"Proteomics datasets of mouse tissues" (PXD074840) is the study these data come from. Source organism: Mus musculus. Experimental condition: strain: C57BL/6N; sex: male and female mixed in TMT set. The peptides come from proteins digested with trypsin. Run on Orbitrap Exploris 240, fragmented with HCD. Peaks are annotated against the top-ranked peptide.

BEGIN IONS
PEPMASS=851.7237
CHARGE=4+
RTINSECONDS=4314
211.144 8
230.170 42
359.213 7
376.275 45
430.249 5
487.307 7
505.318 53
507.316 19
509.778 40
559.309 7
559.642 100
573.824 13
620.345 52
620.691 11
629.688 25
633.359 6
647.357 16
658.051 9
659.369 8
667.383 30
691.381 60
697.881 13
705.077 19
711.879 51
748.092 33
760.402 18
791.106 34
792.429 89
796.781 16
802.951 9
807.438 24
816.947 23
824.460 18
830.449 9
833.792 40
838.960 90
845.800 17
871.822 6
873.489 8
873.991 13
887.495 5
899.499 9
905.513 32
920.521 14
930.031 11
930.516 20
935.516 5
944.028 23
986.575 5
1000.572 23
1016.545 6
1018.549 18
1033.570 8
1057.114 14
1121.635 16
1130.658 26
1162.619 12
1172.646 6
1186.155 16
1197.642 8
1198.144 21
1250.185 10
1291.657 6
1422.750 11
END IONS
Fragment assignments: y1 +K[+229.1629] (376.28), y2 +E (505.32), y3 +D (620.35), y4 +A (691.38), y5 +T (792.43), y6 +L (905.51), y7 +Q (1033.57), y8 +E (1162.62), y9 +E (1291.66), b7 (1018.55), b7^2 (509.78), b10^2 +WK[+229.1629]D (838.96), b10^3 (559.64), b11^2 +P (887.50), b12^2 +L (944.03), b12^3 (629.69), b13^2 +I (1000.57), b13^3 (667.38), b14^2 +L (1057.11), b14^3 (705.08), b15^2 +E (1121.64), b15^3 (748.09), b16^2 +E (1186.16), b16^3 (791.11), b17^2 +Q (1250.19), b17^3 (833.79), y2-H2O (487.31), y7-NH3 (1016.55), y12-NH3^2 (807.44), b10-NH3^2 (830.45), b12-NH3^2 (935.52), PL internal (211.14), DWK[+229.1629] internal (659.37), intact tag (230.17)
Ranking: {"[+229.1629]-SSRPVFDWK[+229.1629]DPLILEEQLTADEK[+229.1629]": "near certain, 99%"}
Mods: a TMT 6/10/11-plex tag on the N-terminus, a TMT 6/10/11-plex tag on K9 and a TMT 6/10/11-plex tag on K23
Error: +0.4 ppm
Cleavages seen: 14 of 22
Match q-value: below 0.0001
Protein match: Glutaryl-CoA dehydrogenase, mitochondrial (Gcdh, Q60759)
Protein positions: 43-65
Species: Mus musculus
Observed mass: 3402.866 Da
Order not shown by the fragments: S1-D7, W8-D10